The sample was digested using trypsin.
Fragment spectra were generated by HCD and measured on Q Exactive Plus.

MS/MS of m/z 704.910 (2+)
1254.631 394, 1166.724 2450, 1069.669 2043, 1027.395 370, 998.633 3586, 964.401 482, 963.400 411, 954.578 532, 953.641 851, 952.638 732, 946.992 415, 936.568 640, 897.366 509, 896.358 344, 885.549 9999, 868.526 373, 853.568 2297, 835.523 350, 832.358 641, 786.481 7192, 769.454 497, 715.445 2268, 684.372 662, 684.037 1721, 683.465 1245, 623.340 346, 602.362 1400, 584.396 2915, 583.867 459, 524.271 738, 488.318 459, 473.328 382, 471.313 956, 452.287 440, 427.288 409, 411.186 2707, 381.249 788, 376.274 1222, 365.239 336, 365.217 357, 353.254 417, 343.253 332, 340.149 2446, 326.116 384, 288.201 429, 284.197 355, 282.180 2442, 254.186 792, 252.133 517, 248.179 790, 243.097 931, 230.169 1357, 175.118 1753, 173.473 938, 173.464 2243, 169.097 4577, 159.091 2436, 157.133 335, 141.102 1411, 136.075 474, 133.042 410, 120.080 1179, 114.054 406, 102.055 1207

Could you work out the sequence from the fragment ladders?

Given a precursor m/z of 704.910 and a charge of 2+, the neutral mass equals 1407.805 Da.

y ions in order from the C-terminus, measured from water plus a proton (19.018):
y1 175.118: +156.100 = R
y2 288.201: +113.083 = L/I
y4 488.318: +200.117 = a gap, perhaps L/I + S, or T + V
y5 602.362: +114.044 = N
y6 715.445: +113.083 = L/I
y7 786.481: +71.036 = A
y8 885.549: +99.068 = V
y9 998.633: +113.084 = L/I
y10 1069.669: +71.036 = A
y11 1166.724: +97.055 = P
Spacing between the final y ion and MH+: 242.09 = a gap, perhaps N + Q

Take a proton (1.007) as the start and read the b series from the N-terminus:
b1 114.054: +113.047 = A with the terminal +42.01
b2 243.097: +129.043 = E
b3 340.149: +97.052 = P
b4 411.186: +71.037 = A
b5 524.271: +113.085 = L/I
b6 623.340: +99.069 = V

What the steps support is [Acetyl]-AEPALVALN{200.117}LR; they leave the rest open. Read L as L or I.

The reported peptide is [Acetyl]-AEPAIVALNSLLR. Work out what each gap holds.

200.117 Da is SL, whose residues add up to 200.116.
Peptide mass: 1407.809 Da (calculated).

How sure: very high
Annotation:
175.12: y(1)
288.20: y(2)
488.32: y(4)
602.36: y(5)
715.45: y(6)
786.48: y(7)
885.55: y(8)
998.63: y(9)
1069.67: y(10)
1166.72: y(11)
583.87: y(11)(2+)
114.05: b(1)
243.10: b(2)
340.15: b(3)
411.19: b(4)
524.27: b(5)
623.34: b(6)
769.45: y(7)-NH3
868.53: y(8)-NH3
141.10: internal-PA-CO
169.10: internal-PA
282.18: internal-PAI
284.20: internal-AIV
381.25: internal-PAIV
452.29: internal-PAIVA
102.06: Imm-E